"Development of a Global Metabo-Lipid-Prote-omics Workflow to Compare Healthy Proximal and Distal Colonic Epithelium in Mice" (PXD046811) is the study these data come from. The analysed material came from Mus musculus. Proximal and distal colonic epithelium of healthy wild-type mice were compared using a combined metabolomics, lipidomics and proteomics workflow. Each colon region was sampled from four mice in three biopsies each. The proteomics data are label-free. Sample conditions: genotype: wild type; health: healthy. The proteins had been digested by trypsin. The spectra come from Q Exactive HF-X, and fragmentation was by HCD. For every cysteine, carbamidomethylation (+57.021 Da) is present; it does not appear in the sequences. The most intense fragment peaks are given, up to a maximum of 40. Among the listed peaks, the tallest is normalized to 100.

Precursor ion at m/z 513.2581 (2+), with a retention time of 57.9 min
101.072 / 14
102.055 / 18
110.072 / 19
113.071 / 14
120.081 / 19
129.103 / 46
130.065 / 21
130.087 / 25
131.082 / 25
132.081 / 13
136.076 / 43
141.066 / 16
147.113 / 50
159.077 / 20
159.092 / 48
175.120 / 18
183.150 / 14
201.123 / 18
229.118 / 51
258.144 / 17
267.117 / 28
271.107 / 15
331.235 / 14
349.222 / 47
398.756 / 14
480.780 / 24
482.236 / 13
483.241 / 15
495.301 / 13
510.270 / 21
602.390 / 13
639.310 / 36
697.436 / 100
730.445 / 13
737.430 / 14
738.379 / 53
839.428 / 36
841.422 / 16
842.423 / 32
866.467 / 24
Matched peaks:
mz,ion
175.12,y1 +R
510.27,y4 +ATY
639.31,y5 +E
738.38,y6 +V
839.43,y7 +T
102.06,imm. E
136.08,imm. Y
159.09,imm. W
Candidate: WTVEATYR [confident]
PTMs: none
Elemental formula: C47H68N12O14
Theoretical neutral mass: 1024.4978 Da
Intensity explained: 26%
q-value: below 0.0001
Source protein: Coagulation factor XII (F12, Q80YC5)
Organism: Mus musculus
Residues the ladder does not order: A5-Y7